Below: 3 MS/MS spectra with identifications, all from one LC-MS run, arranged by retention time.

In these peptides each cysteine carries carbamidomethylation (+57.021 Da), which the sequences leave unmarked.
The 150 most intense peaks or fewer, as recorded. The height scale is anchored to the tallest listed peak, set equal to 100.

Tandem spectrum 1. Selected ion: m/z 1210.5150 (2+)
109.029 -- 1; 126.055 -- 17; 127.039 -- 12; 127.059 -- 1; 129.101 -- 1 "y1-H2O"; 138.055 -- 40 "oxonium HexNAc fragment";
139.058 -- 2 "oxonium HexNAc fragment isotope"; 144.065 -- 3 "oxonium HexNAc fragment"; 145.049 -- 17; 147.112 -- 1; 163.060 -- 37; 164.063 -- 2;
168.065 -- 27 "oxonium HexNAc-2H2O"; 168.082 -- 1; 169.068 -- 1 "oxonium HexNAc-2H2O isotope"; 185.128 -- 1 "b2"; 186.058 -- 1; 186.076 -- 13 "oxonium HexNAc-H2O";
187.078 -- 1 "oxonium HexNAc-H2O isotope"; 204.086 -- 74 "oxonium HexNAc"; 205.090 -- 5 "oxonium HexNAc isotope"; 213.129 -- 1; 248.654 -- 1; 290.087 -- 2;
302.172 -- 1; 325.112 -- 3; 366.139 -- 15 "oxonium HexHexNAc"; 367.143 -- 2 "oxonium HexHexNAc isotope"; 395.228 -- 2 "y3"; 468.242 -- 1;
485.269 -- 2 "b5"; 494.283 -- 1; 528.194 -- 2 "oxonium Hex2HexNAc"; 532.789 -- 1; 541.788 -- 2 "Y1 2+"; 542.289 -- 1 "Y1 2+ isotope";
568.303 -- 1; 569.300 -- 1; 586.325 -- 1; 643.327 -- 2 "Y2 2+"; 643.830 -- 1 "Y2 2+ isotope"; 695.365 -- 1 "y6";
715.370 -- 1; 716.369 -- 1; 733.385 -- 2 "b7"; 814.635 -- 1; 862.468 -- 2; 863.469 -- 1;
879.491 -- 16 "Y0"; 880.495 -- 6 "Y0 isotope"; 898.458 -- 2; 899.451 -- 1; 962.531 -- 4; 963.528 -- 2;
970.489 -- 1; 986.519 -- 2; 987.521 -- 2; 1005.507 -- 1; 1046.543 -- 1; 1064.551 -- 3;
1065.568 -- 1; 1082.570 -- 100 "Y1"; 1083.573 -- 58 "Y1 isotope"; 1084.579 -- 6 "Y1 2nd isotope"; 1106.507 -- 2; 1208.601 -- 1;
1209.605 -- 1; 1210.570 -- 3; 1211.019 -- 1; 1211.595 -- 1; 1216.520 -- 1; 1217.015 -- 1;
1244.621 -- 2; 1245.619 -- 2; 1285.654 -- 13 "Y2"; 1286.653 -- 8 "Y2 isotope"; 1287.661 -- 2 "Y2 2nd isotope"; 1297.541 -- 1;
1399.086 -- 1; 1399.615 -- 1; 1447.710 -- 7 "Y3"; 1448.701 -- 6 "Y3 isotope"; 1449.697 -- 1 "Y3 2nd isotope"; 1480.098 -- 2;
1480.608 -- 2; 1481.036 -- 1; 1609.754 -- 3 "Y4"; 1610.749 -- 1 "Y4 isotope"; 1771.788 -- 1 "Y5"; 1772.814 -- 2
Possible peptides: {"LASN[+1540.5285]VTFK": 0.90}
Theoretical neutral mass: 2419.0147 Da
Bond coverage: 3 of 7
Organism: Mus musculus
Order taken from the database: L1-A2, S3-V5, T6-F7

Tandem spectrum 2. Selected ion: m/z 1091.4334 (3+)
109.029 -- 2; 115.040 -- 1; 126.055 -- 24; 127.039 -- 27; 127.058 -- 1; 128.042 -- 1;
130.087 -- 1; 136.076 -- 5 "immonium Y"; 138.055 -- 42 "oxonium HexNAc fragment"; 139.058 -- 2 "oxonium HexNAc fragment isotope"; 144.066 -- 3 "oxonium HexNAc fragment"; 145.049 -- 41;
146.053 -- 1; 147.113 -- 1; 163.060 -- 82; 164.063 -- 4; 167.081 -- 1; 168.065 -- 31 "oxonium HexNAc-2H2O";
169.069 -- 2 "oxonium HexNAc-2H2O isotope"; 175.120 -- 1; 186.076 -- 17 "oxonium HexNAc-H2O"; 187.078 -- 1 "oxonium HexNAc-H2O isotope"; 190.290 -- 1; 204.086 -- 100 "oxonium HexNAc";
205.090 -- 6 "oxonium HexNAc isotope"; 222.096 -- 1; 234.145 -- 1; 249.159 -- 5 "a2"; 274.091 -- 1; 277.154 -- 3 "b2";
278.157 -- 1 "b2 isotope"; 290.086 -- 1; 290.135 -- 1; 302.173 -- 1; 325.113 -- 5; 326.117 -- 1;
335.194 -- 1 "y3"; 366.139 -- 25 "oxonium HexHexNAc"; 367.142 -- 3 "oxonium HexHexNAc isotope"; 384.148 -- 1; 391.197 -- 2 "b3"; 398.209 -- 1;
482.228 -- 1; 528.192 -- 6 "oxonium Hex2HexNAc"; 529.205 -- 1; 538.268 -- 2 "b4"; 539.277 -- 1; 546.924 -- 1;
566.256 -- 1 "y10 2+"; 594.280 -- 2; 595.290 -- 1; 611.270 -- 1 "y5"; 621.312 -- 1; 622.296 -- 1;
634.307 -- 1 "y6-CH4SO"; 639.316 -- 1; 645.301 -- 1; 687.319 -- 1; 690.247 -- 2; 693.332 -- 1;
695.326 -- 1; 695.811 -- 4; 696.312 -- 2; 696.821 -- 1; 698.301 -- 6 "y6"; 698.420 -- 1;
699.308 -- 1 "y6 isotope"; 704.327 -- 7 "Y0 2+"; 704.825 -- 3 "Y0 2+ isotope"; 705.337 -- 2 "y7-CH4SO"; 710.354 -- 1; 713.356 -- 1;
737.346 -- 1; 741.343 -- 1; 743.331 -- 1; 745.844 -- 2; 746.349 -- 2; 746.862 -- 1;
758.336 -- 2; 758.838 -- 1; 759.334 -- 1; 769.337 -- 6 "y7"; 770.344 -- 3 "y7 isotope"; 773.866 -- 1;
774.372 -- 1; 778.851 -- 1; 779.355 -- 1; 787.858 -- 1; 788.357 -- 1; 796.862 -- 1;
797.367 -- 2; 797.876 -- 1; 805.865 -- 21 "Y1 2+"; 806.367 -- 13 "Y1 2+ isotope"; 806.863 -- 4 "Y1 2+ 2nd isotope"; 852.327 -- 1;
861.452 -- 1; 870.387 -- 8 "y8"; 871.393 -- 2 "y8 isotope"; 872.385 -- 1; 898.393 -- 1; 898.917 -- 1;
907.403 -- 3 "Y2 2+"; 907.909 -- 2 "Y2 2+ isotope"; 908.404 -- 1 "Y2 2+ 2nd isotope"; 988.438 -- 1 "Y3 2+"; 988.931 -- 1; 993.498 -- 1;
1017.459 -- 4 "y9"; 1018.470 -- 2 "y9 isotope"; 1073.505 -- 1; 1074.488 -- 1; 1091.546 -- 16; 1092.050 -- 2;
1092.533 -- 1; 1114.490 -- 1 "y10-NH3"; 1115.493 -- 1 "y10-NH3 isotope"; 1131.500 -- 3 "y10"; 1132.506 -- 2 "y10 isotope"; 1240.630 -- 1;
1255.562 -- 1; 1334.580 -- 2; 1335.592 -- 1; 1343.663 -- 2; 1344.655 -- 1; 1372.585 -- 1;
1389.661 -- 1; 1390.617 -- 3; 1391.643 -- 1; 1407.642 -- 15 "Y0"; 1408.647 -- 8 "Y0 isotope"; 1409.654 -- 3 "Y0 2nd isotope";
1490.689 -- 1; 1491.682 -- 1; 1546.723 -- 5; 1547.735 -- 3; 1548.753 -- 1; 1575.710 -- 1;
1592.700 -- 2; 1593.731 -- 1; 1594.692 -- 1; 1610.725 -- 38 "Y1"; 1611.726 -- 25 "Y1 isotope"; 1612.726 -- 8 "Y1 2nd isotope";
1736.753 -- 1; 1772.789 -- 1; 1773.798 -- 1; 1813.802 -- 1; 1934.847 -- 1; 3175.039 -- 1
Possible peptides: {"YLN[+1864.6342]FTASEM[+15.9949]TSK": 0.90}
Theoretical neutral mass: 3271.2729 Da
Bond coverage: 7 of 11
Order taken from the database: Y1-L2, E8-M9, T10-K12

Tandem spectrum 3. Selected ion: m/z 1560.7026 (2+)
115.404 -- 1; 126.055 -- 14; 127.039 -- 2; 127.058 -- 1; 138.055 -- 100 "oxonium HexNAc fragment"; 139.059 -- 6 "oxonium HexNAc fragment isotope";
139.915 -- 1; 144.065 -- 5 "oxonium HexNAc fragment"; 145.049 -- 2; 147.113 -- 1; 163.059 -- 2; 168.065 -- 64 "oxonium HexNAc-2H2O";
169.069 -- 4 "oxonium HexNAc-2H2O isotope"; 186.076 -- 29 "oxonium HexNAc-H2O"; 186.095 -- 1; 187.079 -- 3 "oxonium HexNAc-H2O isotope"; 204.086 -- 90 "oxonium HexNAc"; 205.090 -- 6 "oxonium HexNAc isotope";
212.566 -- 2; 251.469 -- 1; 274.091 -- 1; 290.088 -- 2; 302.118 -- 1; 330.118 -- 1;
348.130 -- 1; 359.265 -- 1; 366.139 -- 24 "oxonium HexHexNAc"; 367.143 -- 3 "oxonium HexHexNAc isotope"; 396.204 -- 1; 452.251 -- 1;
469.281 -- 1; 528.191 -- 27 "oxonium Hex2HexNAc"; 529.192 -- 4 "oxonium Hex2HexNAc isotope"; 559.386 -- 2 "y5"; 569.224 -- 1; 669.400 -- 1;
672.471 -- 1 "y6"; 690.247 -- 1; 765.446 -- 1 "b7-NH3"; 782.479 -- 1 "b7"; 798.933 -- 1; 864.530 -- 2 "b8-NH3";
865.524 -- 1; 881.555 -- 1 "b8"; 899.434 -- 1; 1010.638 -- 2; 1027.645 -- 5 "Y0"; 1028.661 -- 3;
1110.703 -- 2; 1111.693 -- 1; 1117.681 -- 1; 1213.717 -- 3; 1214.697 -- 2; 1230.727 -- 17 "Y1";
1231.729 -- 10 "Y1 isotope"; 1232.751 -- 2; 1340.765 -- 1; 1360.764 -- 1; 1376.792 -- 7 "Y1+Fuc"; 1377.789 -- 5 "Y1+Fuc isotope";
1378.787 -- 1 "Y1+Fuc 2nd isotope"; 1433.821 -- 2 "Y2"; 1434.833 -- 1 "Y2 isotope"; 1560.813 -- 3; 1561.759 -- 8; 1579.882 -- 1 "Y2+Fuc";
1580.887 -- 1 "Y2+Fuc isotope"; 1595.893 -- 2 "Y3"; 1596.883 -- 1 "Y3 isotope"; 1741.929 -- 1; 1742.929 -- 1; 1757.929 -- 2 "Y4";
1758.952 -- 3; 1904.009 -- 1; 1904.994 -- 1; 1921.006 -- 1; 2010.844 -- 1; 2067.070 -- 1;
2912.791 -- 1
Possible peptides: {"QLN[+2092.7452]ISLLVK": 0.90}
Theoretical neutral mass: 3119.3889 Da
Bond coverage: 4 of 8
Organism: Mus musculus
Order taken from the database: Q1-N3, S5-L7

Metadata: The sample derives from Mus musculus. Proteolytic enzyme: trypsin.